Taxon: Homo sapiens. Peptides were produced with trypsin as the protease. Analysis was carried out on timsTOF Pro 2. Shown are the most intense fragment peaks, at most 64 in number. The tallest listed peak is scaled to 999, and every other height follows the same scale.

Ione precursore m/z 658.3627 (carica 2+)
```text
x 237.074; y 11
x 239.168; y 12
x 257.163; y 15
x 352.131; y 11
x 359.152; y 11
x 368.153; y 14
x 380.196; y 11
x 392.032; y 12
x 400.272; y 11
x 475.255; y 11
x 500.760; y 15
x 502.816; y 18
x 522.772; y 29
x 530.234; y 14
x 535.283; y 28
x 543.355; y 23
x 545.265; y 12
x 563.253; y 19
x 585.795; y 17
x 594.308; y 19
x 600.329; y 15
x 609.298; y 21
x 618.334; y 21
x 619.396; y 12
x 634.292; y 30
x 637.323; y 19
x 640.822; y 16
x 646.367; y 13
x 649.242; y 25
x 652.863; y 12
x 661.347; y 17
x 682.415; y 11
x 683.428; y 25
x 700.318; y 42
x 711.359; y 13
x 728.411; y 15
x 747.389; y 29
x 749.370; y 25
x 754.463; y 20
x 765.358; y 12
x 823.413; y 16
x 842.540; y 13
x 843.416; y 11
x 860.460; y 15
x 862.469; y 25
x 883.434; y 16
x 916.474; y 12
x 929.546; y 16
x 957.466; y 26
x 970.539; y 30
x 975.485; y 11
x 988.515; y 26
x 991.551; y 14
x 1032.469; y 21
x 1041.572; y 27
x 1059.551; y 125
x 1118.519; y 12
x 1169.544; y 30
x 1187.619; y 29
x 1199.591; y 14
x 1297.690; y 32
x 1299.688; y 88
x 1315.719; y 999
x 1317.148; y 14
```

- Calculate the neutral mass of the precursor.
  Using (m/z − 1.00728) × 2, the mass is 1314.711 Da.

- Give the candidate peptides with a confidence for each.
  KQAQILASEAEK (confidence 0.99)

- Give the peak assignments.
  - 563.253: y5
- 634.292: y6 +A
- 860.460: y8 +IL
- 988.515: y9 +Q
- 1059.551: y10 +A
- 1187.619: y11 +Q
- 594.308: y11^2
- 682.415: b6
- 585.795: y11-NH3^2

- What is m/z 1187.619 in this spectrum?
  What appears at m/z 1187.619 is y11, namely the last 11 residues (QAQILASEAEK), charge 1+.

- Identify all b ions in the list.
  b6.

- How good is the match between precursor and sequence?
  The m/z should be 658.3644 in theory, so the error is -2.6 ppm.

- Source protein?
  Stomatin-like protein 2, mitochondrial (STOML2, Q9UJZ1), residues 222 to 233.